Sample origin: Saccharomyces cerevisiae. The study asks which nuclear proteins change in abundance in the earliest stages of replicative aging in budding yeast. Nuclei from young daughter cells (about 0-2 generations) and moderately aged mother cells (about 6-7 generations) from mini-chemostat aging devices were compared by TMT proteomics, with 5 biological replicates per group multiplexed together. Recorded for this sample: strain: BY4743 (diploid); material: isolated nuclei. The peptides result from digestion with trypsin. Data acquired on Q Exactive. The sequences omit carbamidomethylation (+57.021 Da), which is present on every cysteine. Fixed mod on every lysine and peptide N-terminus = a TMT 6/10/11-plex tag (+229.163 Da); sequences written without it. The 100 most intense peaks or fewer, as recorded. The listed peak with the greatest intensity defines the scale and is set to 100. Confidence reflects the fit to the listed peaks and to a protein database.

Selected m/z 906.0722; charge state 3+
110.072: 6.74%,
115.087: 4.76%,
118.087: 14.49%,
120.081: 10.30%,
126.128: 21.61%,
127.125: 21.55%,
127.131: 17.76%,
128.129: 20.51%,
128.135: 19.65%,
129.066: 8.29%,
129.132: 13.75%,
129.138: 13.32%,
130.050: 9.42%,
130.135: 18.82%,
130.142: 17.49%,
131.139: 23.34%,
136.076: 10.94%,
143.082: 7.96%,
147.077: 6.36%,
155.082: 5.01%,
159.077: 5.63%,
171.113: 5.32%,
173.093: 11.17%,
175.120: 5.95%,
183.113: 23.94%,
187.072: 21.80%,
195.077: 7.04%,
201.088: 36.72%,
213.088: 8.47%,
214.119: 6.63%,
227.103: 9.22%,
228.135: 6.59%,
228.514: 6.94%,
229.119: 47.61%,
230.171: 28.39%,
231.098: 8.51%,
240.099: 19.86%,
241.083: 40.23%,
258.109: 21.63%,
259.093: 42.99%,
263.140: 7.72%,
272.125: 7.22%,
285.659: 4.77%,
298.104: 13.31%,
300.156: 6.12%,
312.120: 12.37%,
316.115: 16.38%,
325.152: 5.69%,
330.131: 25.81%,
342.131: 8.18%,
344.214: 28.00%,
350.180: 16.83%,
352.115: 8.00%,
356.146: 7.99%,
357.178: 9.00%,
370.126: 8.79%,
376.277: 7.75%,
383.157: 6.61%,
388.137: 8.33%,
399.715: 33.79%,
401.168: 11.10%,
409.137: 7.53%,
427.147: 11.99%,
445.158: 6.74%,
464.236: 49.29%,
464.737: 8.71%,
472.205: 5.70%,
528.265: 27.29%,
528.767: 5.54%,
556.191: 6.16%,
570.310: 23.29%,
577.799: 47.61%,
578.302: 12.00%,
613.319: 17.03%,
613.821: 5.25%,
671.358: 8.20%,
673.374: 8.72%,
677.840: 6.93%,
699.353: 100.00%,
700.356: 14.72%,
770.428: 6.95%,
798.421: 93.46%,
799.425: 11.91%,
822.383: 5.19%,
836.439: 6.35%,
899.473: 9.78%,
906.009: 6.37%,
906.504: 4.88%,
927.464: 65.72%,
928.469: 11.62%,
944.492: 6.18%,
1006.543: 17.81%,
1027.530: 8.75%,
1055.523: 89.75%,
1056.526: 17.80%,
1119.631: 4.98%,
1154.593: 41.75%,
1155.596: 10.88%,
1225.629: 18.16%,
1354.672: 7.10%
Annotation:
118.087,y1
344.214,b1
570.310,b3
699.353,b4
798.421,b5
927.464,b6
1055.523,b7
1154.593,b8
1225.629,b9
1354.672,b10
229.119,y2-H2O
671.358,a4
770.428,a5
899.473,a6
1027.530,a7
214.119,AAA internal
272.125,EAA internal
298.104,EEG-H2O internal
300.156,VAE internal
312.120,AEE-H2O internal
316.115,EEG internal
330.131,AEE internal
356.146,PEE internal
357.178,VEQ internal
370.126,EEE-H2O internal
388.137,EEE internal
401.168,AEEA internal
445.158,EEGE internal
230.171,intact tag
126.128,tag reporter
127.125,tag reporter
127.131,tag reporter
128.129,tag reporter
128.135,tag reporter
129.132,tag reporter
129.138,tag reporter
130.135,tag reporter
130.142,tag reporter
131.139,tag reporter
700.356,b4 M+1
799.425,b5 M+1
928.469,b6 M+1
1056.526,b7 M+1
1155.596,b8 M+1
Proposed sequence: NPEEVEQVAEEAAAAEEGEEEEV (confidence 99%)
Mods: only the fixed ones | Chemical formula: C109[13C]4H175N26[15N]O50 | Theoretical neutral mass: 2715.2086 Da | Matched intensity: 58% | Bonds covered: 10 of 22 | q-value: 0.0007 | Termini: one end was not made by the enzyme | Residues whose order the peaks leave open: P2-E3, E11-E22